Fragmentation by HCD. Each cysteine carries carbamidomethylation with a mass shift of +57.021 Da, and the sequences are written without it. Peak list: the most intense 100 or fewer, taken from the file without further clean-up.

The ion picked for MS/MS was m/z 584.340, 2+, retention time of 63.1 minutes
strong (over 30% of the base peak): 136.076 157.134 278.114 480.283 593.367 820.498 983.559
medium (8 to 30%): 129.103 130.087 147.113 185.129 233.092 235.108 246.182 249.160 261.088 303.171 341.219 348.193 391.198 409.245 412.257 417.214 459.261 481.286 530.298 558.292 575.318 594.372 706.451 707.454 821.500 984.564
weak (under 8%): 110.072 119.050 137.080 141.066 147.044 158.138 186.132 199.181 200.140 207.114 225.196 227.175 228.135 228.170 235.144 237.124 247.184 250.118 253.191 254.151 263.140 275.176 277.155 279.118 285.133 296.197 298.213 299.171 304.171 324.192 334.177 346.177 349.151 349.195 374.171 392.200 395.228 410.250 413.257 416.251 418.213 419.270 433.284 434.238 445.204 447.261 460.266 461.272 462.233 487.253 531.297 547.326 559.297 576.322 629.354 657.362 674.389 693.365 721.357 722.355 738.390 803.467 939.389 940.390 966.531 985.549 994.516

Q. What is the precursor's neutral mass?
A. Mass (neutral) 1166.665 Da, computed as (m/z − 1.00728) × 2.

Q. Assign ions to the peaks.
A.
147.113  y1+ +K
246.182  y2+ +V
409.245  y3+ +Y
480.283  y4+ +A
593.367  y5+ +L
706.451  y6+ +L
820.498  y7+ +N
983.559  y8+ +Y
185.129  b2+ +AL
348.193  b3+ +Y
462.233  b4+ +N
575.318  b5+ +L
129.103  y1-H2O+
130.087  y1-NH3+
228.170  y2-H2O+
803.467  y7-NH3+
966.531  y8-NH3+
445.204  b4-NH3+
558.292  b5-NH3+
157.134  a2+
434.238  a4+
547.326  a5+
199.181  internal-LL-CO
200.140  internal-NL-CO
207.114  internal-AY-CO
227.175  internal-LL
228.135  internal-NL
235.108  internal-AY
235.144  internal-YV-CO
249.160  internal-LY-CO
250.118  internal-YN-CO
263.140  internal-YV
277.155  internal-LY
278.114  internal-YN
298.213  internal-LLA
334.177  internal-AYV
341.219  internal-NLL
391.198  internal-LYN
412.257  internal-NLLA
447.261  internal-LAYV
136.076  immonium Y
137.080  immonium Y M+1
158.138  a2+ M+1
186.132  b2+ M+1
247.184  y2+ M+1
279.118  internal-YN M+1
349.195  b3+ M+1
392.200  internal-LYN M+1
410.250  y3+ M+1
413.257  internal-NLLA M+1
481.286  y4+ M+1
559.297  b5-NH3+ M+1
576.322  b5+ M+1
594.372  y5+ M+1
707.454  y6+ M+1
821.500  y7+ M+1
984.564  y8+ M+1

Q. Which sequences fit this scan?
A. ALYNLLAYVK (prob. 90%)

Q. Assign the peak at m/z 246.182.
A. The peak at m/z 246.182 is y2+: the last 2 residues (VK), charge 1+.

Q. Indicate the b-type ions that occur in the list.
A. b2, b3, b4 and b5.

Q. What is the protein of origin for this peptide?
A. Interferon-induced protein with tetratricopeptide repeats 5 (IFIT5, Q13325), residues 52 to 61.

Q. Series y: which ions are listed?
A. y1, y2, y3, y4, y5, y6, y7 and y8.